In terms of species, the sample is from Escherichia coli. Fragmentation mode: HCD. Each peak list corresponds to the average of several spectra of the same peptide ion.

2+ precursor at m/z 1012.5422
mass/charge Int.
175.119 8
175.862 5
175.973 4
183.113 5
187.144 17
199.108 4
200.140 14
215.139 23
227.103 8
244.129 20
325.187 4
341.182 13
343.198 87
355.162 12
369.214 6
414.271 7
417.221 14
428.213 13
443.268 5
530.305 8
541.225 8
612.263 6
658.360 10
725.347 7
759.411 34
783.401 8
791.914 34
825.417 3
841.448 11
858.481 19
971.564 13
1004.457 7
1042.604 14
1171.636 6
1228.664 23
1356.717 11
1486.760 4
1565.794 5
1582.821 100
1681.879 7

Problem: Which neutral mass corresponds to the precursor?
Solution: Result 2023.070 Da; calc: (m/z − 1.00728) × 2.

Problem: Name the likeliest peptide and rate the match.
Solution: TLQVPEQGEALVTQINQR
Assignment confidence: almost certain

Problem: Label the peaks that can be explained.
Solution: 175.119 y1; 187.144 a2; 199.108 int PE-CO; 215.139 b2; 227.103 int PE; 325.187 b3-H2O; 343.198 b3; 355.162 int PEQ; 417.221 y3; 530.305 y4; 541.225 int PEQGE; 612.263 int PEQGEA; 658.360 y5; 759.411 y6; 783.401 y14-NH3++; 791.914 y14++; 841.448 y15++; 858.481 y7; 971.564 y8; 1042.604 y9; 1171.636 y10; 1228.664 y11; 1356.717 y12; 1565.794 y14-NH3; 1582.821 y14; 1681.879 y15